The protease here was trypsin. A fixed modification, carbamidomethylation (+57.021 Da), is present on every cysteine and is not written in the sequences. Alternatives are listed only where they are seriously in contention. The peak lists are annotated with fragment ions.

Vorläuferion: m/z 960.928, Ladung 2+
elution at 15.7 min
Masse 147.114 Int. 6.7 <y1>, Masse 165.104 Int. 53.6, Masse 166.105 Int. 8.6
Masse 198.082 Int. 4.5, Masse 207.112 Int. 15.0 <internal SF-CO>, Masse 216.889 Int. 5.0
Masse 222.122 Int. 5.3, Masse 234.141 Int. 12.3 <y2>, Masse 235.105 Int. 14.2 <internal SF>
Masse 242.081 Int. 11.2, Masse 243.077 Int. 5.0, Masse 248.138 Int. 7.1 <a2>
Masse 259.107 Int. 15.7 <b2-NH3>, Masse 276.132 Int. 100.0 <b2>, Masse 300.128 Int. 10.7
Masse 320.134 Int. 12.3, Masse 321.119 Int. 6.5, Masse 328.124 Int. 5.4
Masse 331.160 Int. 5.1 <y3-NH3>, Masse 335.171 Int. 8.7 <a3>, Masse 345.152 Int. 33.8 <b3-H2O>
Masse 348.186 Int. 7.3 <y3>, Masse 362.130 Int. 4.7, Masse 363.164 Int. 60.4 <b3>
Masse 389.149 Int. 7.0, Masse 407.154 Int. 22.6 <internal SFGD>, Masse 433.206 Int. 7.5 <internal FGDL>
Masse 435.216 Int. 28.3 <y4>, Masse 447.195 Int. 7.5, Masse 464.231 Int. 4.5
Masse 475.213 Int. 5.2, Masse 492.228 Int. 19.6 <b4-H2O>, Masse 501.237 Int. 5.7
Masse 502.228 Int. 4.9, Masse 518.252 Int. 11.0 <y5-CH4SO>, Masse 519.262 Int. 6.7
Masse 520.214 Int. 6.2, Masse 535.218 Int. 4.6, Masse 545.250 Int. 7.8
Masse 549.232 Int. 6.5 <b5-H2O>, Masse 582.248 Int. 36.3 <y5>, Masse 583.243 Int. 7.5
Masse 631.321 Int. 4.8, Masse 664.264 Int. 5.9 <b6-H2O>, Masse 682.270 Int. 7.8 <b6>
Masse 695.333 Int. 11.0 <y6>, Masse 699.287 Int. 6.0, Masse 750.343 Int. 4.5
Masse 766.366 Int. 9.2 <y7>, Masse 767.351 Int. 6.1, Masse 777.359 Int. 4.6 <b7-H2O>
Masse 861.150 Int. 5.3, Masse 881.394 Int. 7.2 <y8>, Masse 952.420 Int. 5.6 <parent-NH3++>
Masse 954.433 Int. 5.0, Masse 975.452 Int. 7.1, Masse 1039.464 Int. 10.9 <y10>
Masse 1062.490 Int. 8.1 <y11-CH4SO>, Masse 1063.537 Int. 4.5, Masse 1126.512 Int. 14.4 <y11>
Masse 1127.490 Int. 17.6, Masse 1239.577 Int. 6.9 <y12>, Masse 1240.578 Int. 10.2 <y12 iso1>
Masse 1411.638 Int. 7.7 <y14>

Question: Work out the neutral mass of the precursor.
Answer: 1919.841 Da = 2 × (m/z − 1.00728).

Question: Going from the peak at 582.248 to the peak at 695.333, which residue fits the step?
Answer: The gap amounts to 113.085; the matching residue is leucine or isoleucine (L/I) at residue mass 113.084.

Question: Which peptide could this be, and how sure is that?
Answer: FQSFGDLSSADAIM(ox)SNSK
ID confidence: confident

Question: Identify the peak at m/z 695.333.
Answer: Identity of m/z 695.333: y6 - the last 6 residues (IMSNSK), charge 1+.